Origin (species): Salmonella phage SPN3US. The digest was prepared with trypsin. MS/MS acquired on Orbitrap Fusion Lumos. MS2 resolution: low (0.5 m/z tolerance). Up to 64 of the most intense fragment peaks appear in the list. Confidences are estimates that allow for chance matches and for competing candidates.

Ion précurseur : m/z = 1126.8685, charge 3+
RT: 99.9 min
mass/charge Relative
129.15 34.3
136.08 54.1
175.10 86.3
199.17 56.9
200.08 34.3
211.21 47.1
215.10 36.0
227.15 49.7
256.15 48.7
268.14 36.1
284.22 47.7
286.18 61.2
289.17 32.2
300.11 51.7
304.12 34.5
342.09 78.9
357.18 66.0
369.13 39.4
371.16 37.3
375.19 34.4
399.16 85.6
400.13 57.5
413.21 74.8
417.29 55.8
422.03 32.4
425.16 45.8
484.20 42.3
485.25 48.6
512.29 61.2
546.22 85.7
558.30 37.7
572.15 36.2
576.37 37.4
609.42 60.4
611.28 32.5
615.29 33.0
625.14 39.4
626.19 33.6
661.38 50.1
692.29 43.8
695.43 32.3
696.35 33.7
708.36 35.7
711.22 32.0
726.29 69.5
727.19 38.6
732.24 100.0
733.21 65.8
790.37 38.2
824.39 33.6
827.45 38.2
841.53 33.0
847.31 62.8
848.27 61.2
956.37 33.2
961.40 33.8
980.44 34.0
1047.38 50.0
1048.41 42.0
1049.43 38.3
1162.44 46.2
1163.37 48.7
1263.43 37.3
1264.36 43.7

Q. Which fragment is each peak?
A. [(732.24, "y6"), (175.10, "y1"), (546.22, "y4"), (342.09, "b3"), (413.21, "b4"), (847.31, "y7"), (512.29, "b5"), (609.42, "b6"), (199.17, "a2"), (417.29, "y3"), (136.08, "imm. Y"), (661.38, "y5"), (1047.38, "y9"), (227.15, "b2"), (1162.44, "y10"), (1048.41, "y9+i"), (790.37, "b15²⁺"), (1263.43, "y11"), (304.12, "y2")]

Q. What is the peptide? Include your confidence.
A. ILDAVPAGHDFTPLMTC[+57.0215]YLTDSLDADELER (confidence 99%)

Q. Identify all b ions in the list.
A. b2, b3, b4, b5, b6 and b15.

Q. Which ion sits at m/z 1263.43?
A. m/z: 1263.43 | Ion: y11 | Description: the last 11 residues (TDSLDADELER), charge 1+

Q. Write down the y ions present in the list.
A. y1, y2, y3, y4, y5, y6, y7, y9, y10 and y11.

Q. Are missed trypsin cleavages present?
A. No missed sites.